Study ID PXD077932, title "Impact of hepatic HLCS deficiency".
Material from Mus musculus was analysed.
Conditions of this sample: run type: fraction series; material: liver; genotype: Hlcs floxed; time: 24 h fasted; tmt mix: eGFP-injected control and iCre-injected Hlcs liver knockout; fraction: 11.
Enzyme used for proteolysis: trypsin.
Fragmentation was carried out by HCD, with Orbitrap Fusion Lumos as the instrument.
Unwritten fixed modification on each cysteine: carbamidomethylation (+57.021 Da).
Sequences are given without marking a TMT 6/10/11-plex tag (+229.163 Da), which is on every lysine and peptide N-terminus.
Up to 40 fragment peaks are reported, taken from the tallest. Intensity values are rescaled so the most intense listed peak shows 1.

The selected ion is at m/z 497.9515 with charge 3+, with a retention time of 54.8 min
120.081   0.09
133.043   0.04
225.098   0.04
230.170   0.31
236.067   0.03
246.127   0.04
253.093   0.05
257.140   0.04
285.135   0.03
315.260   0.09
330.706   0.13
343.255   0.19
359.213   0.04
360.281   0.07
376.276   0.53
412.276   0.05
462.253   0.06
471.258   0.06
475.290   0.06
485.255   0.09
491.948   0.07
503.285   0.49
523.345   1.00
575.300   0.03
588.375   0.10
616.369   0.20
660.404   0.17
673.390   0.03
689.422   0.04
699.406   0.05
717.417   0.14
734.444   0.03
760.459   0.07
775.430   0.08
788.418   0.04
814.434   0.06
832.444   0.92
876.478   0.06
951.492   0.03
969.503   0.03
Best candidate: ICLTDHFK
ID confidence: 99%
Also possible: none close
Mods: only the fixed ones
Molecular formula: C62[13C]8H112N14[15N]2O17S
Calculated mass: 1490.8321 Da
Error: +0.4 ppm
Protein's organism: Mus musculus
Measured neutral mass: 1490.833 Da
Fragment assignments:
ion	m/z
y1	376.276
y2	523.345
y3	660.404
y3 2+	330.706
y4	775.430
y5	876.478
y7 2+	575.300
b1	343.255
b2	503.285
b3	616.369
b4	717.417
b5	832.444
b6	969.503
b6 2+	485.255
b4-H2O	699.406
b5-H2O	814.434
b6-H2O	951.492
a1	315.260
a2	475.290
a3	588.375
a4	689.422
parent-H2O 3+	491.948
int(DH-CO)	225.098
int(DH)	253.093
int(HF-CO)	257.140
int(HF)	285.135
imm F	120.081
imm C(cam)	133.043
whole tag	230.170